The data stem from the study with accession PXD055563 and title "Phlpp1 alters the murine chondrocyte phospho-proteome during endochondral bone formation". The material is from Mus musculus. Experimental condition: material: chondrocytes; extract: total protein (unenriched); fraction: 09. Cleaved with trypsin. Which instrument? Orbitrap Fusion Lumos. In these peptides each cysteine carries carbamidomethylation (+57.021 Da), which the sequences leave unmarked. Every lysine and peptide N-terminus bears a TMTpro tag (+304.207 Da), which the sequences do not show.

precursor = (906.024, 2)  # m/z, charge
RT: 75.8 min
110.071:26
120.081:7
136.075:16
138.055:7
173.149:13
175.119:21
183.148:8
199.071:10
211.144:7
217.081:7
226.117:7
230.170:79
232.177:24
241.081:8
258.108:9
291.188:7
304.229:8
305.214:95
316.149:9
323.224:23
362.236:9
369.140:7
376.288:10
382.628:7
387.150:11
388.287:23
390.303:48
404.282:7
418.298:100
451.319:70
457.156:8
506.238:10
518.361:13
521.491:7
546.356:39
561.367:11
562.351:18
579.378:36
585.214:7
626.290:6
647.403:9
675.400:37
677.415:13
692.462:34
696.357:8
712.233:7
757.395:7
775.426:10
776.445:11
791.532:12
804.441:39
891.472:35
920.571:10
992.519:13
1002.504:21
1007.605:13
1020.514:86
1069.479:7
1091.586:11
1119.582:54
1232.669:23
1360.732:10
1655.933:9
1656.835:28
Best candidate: LQEESEVLQK
Estimated probability: 0.99
Monoisotopic mass: 1810.0333 Da | Share of listed intensity explained: 67% | Bond coverage: 9 of 9 | From protein: Queuine tRNA-ribosyltransferase accessory subunit 2 (Qtrt2, B8ZXI1) | Protein's organism: Mus musculus | Observed mass: 1810.033 Da | Residues the ladder does not order: none
What each peak is: ES-H2O internal = 199.07, ES internal = 217.08, QE internal = 258.11, cleaved tag = 305.21, SEV internal = 316.15, QEE-H2O internal = 369.14, QEE internal = 387.15, a1 = 390.30, b1 = 418.30, y1 = 451.32, a2 = 518.36, b2 = 546.36, y2-H2O = 561.37, y2-NH3 = 562.35, y2 = 579.38, a3 = 647.40, b3 = 675.40, y3 = 692.46, a4 = 776.45, y4 = 791.53, b4 = 804.44, b5 = 891.47, y5 = 920.57, a6 = 992.52, b6-H2O = 1002.50, y6 = 1007.61, b6 = 1020.51, a7 = 1091.59, b7 = 1119.58, b8 = 1232.67, b9 = 1360.73